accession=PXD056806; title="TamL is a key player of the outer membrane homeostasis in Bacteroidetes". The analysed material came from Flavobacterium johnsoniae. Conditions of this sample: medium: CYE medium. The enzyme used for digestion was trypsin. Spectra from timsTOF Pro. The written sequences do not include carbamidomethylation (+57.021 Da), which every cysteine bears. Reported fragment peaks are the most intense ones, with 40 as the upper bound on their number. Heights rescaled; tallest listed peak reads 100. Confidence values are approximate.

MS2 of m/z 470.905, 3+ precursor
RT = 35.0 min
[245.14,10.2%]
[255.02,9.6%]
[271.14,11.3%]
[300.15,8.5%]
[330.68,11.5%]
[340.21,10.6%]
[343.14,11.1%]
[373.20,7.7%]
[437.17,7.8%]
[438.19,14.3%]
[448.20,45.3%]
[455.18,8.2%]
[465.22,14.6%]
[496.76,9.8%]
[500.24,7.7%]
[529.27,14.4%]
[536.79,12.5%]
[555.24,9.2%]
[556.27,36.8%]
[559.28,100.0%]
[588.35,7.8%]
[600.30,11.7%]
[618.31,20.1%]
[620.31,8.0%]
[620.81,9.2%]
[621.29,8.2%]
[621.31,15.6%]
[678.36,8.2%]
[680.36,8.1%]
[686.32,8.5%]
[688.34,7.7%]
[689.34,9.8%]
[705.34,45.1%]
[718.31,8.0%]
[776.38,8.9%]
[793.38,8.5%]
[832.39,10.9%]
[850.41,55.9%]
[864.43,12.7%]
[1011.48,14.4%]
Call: SRIDSFSGIGDEK
Match confidence: fairly high
Mods: none
Elemental formula: C59H95N17O23
Theoretical neutral mass: 1409.6787 Da
Backbone bonds with an ion: 5 of 12
Explained peaks: 271.14: b5-18^2, 448.20: y4, 465.22: precursor-17^3, 559.28: b5, 600.30: y6-18, 618.31: y6, 688.34: b6-18, 705.34: y7, 793.38: b7, 832.39: b8-18, 850.41: b8